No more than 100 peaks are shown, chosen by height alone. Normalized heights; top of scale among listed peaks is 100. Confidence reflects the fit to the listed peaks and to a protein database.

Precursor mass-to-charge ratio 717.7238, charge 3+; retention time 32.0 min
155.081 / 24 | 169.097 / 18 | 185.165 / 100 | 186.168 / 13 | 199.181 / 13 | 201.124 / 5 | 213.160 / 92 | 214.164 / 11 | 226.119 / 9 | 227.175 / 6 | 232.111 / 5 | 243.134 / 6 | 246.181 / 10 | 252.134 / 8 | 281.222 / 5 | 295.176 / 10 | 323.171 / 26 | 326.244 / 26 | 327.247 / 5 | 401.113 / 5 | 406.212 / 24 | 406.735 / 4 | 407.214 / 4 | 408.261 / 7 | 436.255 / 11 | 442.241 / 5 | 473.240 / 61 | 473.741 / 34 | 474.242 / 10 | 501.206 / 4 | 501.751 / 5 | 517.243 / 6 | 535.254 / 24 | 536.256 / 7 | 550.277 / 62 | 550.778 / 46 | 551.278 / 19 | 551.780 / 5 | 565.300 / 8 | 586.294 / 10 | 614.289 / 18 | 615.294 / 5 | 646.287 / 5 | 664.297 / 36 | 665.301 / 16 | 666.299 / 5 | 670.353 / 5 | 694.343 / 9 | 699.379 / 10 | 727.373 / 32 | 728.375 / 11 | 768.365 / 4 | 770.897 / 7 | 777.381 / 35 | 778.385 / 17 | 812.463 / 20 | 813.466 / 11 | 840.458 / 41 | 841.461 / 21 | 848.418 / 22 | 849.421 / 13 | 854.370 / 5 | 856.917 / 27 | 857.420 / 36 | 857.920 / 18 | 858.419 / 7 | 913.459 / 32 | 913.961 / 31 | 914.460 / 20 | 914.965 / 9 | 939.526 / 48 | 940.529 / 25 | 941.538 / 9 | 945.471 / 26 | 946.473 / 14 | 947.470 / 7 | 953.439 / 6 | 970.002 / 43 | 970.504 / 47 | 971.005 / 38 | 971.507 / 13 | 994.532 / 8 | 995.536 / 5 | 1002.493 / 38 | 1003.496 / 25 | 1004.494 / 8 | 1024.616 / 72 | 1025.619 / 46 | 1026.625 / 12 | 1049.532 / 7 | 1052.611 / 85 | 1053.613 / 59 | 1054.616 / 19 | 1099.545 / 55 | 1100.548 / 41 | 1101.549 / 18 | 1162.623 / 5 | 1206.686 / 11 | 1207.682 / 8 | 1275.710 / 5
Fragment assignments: 246.18 y2 +VK, 406.21 y3 +C[Carbamidomethyl], 535.25 y4 +E, 664.30 y5 +E, 777.38 y6 +I, 848.42 y7 +A, 945.47 y8 +P, 473.24 y8^2+, 1002.49 y9 +G, 501.75 y9^2+, 1099.55 y10 +P, 550.28 y10^2+, 770.90 y14^2+, 856.92 y16^2+ +GD, 913.46 y17^2+ +I, 970.00 y18^2+ +I, 213.16 b2 +VI, 326.24 b3 +I, 939.53 b9, 1052.61 b10 +I, 1206.69 b12 +PG, 517.24 y4-H2O, 646.29 y5-H2O, 185.17 a2, 1024.62 a10, 155.08 int. PG, 169.10 int. PA, 199.18 int. II-CO, 226.12 int. GPA, 227.18 int. II, 243.13 int. IE, 252.13 int. PGP, 323.17 int. PGPA, 436.26 int. PGPAI, 442.24 int. IGDR, 565.30 int. PGPAIE, 186.17 a2 isotope, 214.16 b2 isotope, 327.25 b3 isotope, 407.21 y3 isotope, 473.74 y8^2+ isotope, 474.24 y8^2+ 2nd isotope, 536.26 y4 isotope, 550.78 y10^2+ isotope, 551.28 y10^2+ 2nd isotope, 551.78 y10^2+ 3rd isotope, 665.30 y5 isotope, 666.30 y5 2nd isotope, 778.39 y6 isotope, 849.42 y7 isotope, 857.42 y16^2+ isotope, 857.92 y16^2+ 2nd isotope, 858.42 y16^2+ 3rd isotope, 913.96 y17^2+ isotope, 914.46 y17^2+ 2nd isotope, 914.97 y17^2+ 3rd isotope, 940.53 b9 isotope, 941.54 b9 2nd isotope, 946.47 y8 isotope, 947.47 y8 2nd isotope, 970.50 y18^2+ isotope, 971.01 y18^2+ 2nd isotope, 971.51 y18^2+ 3rd isotope, 1003.50 y9 isotope, 1004.49 y9 2nd isotope, 1025.62 a10 isotope, 1026.63 a10 2nd isotope, 1053.61 b10 isotope, 1054.62 b10 2nd isotope, 1100.55 y10 isotope, 1101.55 y10 2nd isotope, 1207.68 b12 isotope
ID: VIIIGDRDGIPGPAIEEC[Carbamidomethyl]VK (99%)
Molecular formula: C94H159N25O30S; Theoretical neutral mass: 2150.1405 Da; Cleavages seen: 14 of 19; Taxon: Tepidimicrobium xylanilyticum; Neutral mass: 2150.150 Da; Order not fixed by the main ion series: V1-I2, G5-D6, R7-G9, V19-K20

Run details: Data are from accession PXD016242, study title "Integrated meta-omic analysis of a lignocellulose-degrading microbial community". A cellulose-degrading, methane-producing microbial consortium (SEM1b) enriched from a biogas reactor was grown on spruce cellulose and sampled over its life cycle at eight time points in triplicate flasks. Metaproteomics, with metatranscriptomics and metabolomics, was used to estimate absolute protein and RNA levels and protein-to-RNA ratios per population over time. Digestion was done with trypsin. Fragmentation: HCD; instrument: Q Exactive.